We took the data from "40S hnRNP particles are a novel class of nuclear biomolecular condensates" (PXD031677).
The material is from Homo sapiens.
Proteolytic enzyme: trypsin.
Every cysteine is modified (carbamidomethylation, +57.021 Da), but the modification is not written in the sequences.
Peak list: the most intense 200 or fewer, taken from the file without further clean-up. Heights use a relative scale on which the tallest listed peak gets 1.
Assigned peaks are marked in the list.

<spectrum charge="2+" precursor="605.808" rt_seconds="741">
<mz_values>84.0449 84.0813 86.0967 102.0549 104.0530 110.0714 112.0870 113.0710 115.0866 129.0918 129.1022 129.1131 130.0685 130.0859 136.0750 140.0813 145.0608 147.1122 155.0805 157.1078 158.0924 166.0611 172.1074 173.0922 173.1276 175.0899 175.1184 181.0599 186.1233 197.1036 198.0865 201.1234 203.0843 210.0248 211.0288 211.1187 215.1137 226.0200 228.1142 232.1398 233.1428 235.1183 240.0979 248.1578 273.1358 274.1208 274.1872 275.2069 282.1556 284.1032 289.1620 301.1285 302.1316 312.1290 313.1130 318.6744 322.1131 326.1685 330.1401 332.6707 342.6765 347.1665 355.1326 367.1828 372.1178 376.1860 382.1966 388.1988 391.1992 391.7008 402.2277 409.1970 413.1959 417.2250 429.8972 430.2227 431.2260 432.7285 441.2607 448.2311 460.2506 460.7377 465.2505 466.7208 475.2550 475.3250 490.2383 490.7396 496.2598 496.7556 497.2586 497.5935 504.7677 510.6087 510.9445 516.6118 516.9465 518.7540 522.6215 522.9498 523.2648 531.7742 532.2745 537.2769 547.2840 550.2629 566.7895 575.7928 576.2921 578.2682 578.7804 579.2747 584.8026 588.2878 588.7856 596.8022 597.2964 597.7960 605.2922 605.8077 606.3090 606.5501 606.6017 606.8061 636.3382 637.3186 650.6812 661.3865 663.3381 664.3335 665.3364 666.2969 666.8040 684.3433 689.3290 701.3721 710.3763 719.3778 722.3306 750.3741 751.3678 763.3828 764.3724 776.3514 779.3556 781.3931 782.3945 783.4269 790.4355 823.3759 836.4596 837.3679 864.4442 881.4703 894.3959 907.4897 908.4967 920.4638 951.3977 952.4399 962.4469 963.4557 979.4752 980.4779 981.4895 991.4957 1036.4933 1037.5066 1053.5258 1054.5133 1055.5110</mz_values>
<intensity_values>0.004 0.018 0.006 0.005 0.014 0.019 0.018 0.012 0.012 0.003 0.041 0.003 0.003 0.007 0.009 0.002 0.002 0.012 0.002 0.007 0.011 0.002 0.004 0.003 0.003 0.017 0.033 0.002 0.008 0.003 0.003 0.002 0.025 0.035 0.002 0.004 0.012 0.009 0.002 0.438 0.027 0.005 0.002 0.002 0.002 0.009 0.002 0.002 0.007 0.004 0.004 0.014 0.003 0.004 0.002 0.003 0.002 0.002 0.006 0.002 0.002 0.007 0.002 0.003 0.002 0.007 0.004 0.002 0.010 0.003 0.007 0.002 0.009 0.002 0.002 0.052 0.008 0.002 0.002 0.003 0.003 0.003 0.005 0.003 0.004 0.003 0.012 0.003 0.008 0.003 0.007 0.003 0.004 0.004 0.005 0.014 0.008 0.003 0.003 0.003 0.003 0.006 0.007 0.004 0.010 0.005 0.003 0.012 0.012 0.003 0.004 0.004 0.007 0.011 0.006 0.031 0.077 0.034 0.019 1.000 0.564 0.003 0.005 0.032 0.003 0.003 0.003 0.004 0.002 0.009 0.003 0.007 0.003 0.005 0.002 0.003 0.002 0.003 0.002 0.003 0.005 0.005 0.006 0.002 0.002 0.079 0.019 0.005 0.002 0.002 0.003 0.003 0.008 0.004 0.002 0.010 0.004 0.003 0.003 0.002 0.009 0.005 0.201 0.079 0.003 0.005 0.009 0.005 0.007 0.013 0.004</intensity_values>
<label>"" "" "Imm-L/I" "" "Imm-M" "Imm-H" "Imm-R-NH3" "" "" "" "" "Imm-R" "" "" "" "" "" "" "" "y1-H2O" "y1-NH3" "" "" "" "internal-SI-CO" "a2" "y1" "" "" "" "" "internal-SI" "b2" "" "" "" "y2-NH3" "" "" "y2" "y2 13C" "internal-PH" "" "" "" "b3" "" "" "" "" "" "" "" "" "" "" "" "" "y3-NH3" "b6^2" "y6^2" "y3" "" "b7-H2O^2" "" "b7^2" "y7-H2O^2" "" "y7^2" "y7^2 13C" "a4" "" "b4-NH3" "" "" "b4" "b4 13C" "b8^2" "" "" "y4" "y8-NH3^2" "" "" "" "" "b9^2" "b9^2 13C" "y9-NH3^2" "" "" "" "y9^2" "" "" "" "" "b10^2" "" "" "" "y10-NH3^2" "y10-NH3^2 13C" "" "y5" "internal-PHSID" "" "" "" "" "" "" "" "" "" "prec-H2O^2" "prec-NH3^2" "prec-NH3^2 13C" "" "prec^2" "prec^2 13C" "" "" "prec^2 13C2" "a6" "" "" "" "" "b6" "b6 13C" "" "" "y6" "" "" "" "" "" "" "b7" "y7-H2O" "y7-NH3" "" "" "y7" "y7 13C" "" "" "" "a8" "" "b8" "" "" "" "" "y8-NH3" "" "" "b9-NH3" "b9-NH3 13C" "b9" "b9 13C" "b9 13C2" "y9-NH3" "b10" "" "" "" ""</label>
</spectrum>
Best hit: MAARPHSIDGR
How sure: near certain, 99%
Modified residues: none
Monoisotopic mass: 1209.6037 Da
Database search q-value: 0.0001
Protein match: Heterogeneous nuclear ribonucleoproteins A2/B1 (HNRNPA2B1, P22626)
Location: 79-89
Taxon: Homo sapiens
Cleavage: one end was not made by the enzyme